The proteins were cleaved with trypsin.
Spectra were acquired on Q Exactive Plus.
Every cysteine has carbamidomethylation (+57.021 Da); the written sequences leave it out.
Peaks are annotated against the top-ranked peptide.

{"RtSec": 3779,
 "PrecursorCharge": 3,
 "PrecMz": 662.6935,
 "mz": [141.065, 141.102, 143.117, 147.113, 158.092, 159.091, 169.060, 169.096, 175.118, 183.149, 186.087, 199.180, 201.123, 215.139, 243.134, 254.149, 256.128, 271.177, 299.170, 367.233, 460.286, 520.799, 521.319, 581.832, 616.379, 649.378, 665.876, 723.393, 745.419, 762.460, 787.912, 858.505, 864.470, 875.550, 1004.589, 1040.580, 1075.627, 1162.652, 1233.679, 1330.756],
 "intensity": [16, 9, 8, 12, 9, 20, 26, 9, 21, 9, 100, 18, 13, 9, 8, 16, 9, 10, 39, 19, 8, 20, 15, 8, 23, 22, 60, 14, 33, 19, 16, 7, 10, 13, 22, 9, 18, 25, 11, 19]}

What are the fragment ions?
147.113: y1 | 521.319: y4 | 649.378: y5 | 762.460: y6 | 875.550: y7 | 1004.589: y8 | 1075.627: y9 | 1162.652: y10 | 581.832: y10++ | 1233.679: y11 | 1330.756: y12 | 665.876: y12++ | 723.393: y13++ | 787.912: y14++ | 186.087: b2 | 299.170: b3 | 169.060: b2-NH3 | 158.092: a2 | 271.177: a3 | 141.102: PA-CO internal | 169.096: PA internal | 215.139: IE-CO internal | 243.134: IE internal | 256.128: PAS internal

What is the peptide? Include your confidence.
#1 ANLIEDPASAELLQAFRK - secure, 99%